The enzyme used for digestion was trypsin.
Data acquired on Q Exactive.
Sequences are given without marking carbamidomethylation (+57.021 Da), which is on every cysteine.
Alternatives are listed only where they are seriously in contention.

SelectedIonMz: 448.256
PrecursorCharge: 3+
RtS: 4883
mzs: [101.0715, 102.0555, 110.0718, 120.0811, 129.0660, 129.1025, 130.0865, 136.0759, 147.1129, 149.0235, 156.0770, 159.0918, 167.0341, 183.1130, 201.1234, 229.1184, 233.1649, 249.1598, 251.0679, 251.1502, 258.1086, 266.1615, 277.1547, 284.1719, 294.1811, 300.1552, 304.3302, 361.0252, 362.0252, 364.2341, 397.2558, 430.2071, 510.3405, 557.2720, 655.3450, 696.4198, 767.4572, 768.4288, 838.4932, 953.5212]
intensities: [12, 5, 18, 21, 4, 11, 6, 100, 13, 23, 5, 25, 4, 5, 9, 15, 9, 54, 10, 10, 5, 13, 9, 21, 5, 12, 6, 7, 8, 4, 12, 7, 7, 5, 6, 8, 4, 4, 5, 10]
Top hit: LYIDAAWIIHK - 99%
Calculated monoisotopic mass: 1341.7445 Da
Share of listed intensity explained: 72%
Precursor neutral mass: 1341.746 Da
Annotated peaks: immonium H 110.07, y1-H2O 129.10, y1-NH3 130.09, immonium Y 136.08, y1 147.11, immonium W 159.09, internal ID-CO 201.12, internal ID 229.12, a2 249.16, internal IH 251.15, internal DAA 258.11, y2-H2O 266.16, b2 277.15, y2 284.17, internal IDA 300.16, internal IIH 364.23, y3 397.26, y4 510.34, y5 696.42, y6 767.46, y7 838.49, y8 953.52